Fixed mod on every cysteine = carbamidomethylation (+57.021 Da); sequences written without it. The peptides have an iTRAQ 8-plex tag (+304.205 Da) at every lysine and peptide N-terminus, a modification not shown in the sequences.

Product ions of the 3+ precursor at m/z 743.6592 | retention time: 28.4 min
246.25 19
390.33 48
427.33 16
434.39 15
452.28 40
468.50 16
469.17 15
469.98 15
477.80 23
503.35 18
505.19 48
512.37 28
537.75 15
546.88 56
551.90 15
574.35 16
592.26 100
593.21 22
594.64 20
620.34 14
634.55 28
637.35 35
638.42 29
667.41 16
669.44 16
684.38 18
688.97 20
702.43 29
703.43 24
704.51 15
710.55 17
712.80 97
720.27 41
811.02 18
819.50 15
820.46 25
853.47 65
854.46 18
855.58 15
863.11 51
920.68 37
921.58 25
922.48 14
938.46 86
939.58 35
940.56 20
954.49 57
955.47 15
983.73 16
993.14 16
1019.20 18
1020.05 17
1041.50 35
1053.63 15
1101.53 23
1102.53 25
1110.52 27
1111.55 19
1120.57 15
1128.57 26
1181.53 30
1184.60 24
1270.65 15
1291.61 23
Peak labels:
ion	m/z
y2	246.25
y4	390.33
b1	452.28
y5	505.19
y6	592.26
y6 13C	593.21
y10 2+	594.64
b9-H2O 2+	637.35
b3	667.41
y12 2+	688.97
y7	720.27
b11 2+	819.50
b5	853.47
b5 13C	854.46
b12 2+	863.11
b13 2+	920.68
y8	938.46
y8 13C	939.58
b6	954.49
b6 13C	955.47
b16-H2O 2+	1019.20
b7	1041.50
y9	1101.53
b8-H2O	1110.52
b8-H2O 13C	1111.55
b8	1128.57
b9	1291.61
Plausible peptides:
1. M(ox)TNGETSSYW(diox)QSDGSAR: 0.90
Mods: oxidation on M1 and dioxidation on W10
Formula: C83[13C]7H137N26[15N]O37S
Precursor mass error: -1.7 ppm
Backbone bonds with an ion: 12 of 16
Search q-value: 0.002
Residues whose order the peaks leave open: T2-N3, G4-E5, G14-S15, A16-R17

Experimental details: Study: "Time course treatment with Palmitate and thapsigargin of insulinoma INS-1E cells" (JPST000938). Species of origin: Rattus rattus. Sample details: material: INS-1E insulinoma cells; strain: INS-1E. The protease here was trypsin. Recorded with CID fragmentation (instrument: LTQ Orbitrap Velos). Fragments were measured at unit resolution, so match them within 0.5 m/z.